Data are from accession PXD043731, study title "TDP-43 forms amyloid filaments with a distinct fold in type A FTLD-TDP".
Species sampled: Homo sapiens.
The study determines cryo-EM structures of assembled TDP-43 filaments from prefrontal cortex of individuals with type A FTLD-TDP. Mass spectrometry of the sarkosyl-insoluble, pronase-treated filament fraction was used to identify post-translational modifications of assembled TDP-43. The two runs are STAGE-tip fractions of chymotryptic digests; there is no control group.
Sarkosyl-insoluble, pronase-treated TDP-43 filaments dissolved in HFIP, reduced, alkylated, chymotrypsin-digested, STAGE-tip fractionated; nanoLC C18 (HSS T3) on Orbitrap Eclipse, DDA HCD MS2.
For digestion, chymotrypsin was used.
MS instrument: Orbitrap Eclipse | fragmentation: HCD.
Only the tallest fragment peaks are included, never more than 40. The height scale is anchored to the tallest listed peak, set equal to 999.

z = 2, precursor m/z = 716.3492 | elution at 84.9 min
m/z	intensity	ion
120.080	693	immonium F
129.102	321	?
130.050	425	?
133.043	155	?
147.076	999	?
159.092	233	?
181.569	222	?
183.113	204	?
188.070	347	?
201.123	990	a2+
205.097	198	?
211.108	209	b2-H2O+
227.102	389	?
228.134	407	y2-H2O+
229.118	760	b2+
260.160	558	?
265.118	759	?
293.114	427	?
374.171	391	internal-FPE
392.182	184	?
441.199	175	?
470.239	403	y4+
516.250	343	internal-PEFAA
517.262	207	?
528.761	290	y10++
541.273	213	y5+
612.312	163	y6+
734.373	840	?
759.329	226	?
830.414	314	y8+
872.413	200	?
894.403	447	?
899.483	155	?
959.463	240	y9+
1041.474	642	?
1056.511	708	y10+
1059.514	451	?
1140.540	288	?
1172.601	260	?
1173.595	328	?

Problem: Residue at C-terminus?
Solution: Residue: leucine or isoleucine (L/I).

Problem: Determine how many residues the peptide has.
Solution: Residues: 13.

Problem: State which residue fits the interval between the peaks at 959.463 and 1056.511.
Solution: Gap of 97.048 observed, consistent with residue mass 97.053 for proline (P).

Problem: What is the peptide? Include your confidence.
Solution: {"EVFPEFAAAHSNL": "near certain, 99%"}

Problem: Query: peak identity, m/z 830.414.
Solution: The signal at m/z 830.414 is annotated y8+: the last 8 residues (FAAAHSNL), charge 1+.